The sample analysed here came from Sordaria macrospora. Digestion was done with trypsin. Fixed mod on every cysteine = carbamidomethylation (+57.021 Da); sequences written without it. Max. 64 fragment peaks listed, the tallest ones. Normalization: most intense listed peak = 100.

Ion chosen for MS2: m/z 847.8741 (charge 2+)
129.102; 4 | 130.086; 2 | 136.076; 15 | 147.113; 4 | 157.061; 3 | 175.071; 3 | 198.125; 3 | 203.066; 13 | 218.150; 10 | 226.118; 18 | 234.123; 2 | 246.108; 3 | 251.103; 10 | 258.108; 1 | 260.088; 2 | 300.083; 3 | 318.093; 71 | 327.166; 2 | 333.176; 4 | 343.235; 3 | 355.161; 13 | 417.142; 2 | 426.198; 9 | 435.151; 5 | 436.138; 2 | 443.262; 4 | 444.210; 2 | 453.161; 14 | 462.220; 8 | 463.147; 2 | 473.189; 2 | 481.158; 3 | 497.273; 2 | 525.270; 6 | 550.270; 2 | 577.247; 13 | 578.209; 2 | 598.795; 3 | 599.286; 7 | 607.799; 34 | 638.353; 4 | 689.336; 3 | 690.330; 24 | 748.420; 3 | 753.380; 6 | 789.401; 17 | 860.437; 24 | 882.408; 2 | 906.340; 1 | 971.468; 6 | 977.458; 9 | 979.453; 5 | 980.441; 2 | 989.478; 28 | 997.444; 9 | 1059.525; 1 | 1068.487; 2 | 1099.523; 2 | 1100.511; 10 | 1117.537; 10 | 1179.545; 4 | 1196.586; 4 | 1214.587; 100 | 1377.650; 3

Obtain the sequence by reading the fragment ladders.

Neutral precursor mass: 1693.734 Da, from m/z 847.8741 at charge 2+.

y series (read from the C-terminus; start 19.018, water plus a proton):
y1 147.113: +128.095 = K
y2 218.150: +71.037 = A
y3 333.176: +115.026 = D
y4 462.220: +129.044 = E
y5 577.247: +115.027 = D
y6 690.330: +113.083 = L/I
y7 789.401: +99.071 = V
y8 860.437: +71.036 = A
y9 989.478: +129.041 = E
y10 1117.537: +128.059 = Q
y11 1214.587: +97.050 = P
y12 1377.650: +163.063 = Y
MH+ exceeds the last y ion by 317.09, corresponding to residues left unassigned

The b series goes from the N-terminus, and its starting value is a proton (1.007):
b2 203.066: +202.059 = a mass that would fit A + M, or D + S
b3 318.093: +115.027 = D
b4 481.158: +163.065 = Y
b5 578.209: +97.051 = P
b(n) 906.340: +328.131 = residues left unassigned

So far the sequence reads (202.059 Da)DYPQEAVLDEDAK, with masses in place of the unread parts. I and L are not distinguished.

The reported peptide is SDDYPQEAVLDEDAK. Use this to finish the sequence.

202.059 = SD (calculated 202.059)
Whole peptide: calculated 1693.732 Da, measured 1693.734.

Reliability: 0.99
Labelled peaks:
y1	147.113
y2	218.150
y3	333.176
y4	462.220
y5	577.247
y6	690.330
y7	789.401
y8	860.437
y9	989.478
y10	1117.537
y11	1214.587
y11 2+	607.799
y12	1377.650
y12 2+	689.336
b2	203.066
b3	318.093
b4	481.158
b5	578.209
b8	906.340
y1-H2O	129.102
y1-NH3	130.086
y4-H2O	444.210
y9-H2O	971.468
y10-H2O	1099.523
y10-H2O 2+	550.270
y11-H2O	1196.586
y11-H2O 2+	598.795
y11-NH3 2+	599.286
b3-H2O	300.083
b4-H2O	463.147
a2	175.071
a4	453.161
int(PQ-CO)	198.125
int(PQ)	226.118
int(QE)	258.108
int(PQE)	355.161
int(PQEA)	426.198
int(LDED)	473.189
int(PQEAV)	525.270
int(PQEAVL)	638.353
imm Y	136.076